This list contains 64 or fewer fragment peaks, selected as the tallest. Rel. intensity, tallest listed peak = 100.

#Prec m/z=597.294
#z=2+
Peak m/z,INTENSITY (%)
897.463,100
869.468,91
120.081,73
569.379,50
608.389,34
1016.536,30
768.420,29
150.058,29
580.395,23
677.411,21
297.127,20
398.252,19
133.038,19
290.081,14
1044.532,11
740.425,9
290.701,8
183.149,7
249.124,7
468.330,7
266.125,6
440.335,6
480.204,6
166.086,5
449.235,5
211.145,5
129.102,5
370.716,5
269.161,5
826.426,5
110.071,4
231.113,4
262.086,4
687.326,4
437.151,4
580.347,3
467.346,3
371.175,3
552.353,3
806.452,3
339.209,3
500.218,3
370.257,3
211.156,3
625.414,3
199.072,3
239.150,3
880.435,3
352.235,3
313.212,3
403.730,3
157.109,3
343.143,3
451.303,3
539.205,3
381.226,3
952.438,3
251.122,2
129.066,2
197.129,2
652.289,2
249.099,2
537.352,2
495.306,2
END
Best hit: AGLRPIC(cam)EFM
Probability correct: 0.99
PTMs: carbamidomethylation on C7
Formula: C52H84N14O14S2
Calculated monoisotopic mass: 1192.5733 Da
Share of listed intensity explained: 71%
Protein: Pyruvate dehydrogenase E1 component subunit beta, mitochondrial (pdhb-1, O44451)
Position in protein: 94-103
Order taken from the database: A1-G2
Explained peaks: {"b8": 897.463, "a8": 869.468, "imm. F": 120.081, "b6": 608.389, "a9": 1016.536, "b7": 768.420, "y1": 150.058, "a6": 580.395, "y2": 297.127, "b4": 398.252, "int C(cam)E": 290.081, "b9": 1044.532, "a7": 740.425, "int PI-CO": 183.149, "b8++": 449.235, "int PI": 211.145, "int C(cam)E-CO": 262.086, "int C(cam)EF": 437.151, "int PIC(cam)": 371.175, "int PIC(cam)E": 500.218, "a4": 370.257, "b5-H2O++": 239.150, "b8-NH3": 880.435, "b4-NH3": 381.226, "y7": 952.438, "b2": 129.066, "b5": 495.306}

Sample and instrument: The sample was sourced from Caenorhabditis elegans. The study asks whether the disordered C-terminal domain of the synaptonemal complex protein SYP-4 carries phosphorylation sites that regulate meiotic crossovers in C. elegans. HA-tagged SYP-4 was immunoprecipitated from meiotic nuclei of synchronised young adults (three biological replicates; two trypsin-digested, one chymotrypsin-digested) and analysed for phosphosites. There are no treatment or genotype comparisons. Meiotic nuclei isolated from young adults; anti-HA immunoprecipitation of SYP-4::HA, SDS-PAGE, in-gel trypsin or chymotrypsin digestion; nanoLC C18 (HSS T3) coupled to Orbitrap Fusion Lumos, positive mode, data-dependent MS/MS; Mascot search with phospho (STY). Experimental condition: strain: syp-4::ha(ie29); gfp::cosa-1(meIs8); genotype: HA-tagged SYP-4, GFP-tagged COSA-1; material: meiotic nuclei from germline; time: young adult (48 hours after L1); medium: peptone-enriched nematode growth medium with E. coli OP50; treatment: bait: anti-HA antibody (SYP-4::HA); extract: anti-HA immunoprecipitation, in-gel digestion. Digestion: chymotrypsin.